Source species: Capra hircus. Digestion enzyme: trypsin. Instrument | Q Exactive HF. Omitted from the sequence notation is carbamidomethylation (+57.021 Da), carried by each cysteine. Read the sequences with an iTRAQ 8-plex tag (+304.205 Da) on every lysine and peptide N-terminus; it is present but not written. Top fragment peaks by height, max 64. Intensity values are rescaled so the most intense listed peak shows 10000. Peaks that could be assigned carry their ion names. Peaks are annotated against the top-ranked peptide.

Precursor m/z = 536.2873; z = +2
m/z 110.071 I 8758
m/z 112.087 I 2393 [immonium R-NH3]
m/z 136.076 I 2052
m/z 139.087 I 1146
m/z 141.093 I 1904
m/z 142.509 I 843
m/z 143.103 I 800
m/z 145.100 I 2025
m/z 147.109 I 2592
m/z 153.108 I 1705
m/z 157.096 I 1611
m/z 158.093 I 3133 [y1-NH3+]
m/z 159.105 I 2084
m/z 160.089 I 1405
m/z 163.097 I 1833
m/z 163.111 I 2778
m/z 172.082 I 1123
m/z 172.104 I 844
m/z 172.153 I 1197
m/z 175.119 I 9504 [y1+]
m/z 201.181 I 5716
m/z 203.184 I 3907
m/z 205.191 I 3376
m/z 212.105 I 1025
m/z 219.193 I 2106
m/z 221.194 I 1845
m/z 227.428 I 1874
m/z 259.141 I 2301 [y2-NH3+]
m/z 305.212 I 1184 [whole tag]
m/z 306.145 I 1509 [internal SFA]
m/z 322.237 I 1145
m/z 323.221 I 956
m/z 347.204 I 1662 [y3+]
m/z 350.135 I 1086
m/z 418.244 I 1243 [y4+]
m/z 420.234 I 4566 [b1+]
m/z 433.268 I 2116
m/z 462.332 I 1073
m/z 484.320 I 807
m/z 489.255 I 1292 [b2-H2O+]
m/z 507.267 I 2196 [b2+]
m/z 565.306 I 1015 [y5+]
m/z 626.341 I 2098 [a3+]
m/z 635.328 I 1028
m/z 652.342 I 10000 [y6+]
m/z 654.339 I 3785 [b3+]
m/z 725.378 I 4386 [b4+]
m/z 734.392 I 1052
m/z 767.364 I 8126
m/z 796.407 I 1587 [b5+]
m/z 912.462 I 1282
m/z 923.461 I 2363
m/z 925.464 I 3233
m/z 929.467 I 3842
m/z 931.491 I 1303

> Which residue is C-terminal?
Arginine (R)

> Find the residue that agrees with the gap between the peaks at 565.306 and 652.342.
Observed 87.036, residue mass 87.032, matched to serine (S).

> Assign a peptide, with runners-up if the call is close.
DSFAATR (confidence 99%)

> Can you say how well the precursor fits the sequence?
The expected m/z is 536.2904, making the error -5.9 ppm.

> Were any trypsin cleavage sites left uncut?
It has none.

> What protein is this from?
Shroom family member 2 (SHROOM2, A0A452FCV2), residues 318 to 324.